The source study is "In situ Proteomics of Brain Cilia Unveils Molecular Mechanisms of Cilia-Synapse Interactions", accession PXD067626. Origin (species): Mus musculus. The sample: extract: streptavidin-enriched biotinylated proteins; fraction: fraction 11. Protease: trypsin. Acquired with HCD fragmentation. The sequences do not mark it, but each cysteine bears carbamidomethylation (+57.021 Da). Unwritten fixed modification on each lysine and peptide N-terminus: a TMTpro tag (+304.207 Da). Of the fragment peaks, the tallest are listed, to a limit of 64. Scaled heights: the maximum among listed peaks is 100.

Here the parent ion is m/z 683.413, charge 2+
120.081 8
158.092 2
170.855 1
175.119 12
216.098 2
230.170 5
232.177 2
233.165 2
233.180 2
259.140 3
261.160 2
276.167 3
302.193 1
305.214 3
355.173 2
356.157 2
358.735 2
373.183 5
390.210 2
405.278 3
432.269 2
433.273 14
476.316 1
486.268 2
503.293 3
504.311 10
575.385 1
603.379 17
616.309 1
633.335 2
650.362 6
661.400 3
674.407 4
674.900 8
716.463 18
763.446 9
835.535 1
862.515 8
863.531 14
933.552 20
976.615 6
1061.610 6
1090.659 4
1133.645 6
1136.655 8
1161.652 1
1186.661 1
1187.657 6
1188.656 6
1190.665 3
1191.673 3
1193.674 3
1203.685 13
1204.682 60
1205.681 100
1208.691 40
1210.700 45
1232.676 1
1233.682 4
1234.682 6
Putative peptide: QAVIFINTR
Posterior probability: 0.75
Alternatives: QAVIFLNTR 0.25
The I/L forms fit the peaks equally well.
Fragment assignments (first sequence):
  933.55 y8+
  716.46 b4+
  603.38 b3+
  863.53 b5+
  433.27 b1+
  175.12 y1+
  504.31 b2+
  763.45 y6+
  862.52 y7+
  120.08 immonium F
  674.90 p-NH3++
  976.62 b6+
  650.36 y5+
  373.18 y3-NH3+
  1090.66 b7+
  674.41 p-H2O++
  305.21 whole tag
  405.28 a1+
  259.14 y2-NH3+
  276.17 y2+
  503.29 y4+
  158.09 y1-NH3+
  390.21 y3+
  633.34 y5-NH3+
  486.27 y4-NH3+
  575.39 a3+
  476.32 a2+
  835.54 a5+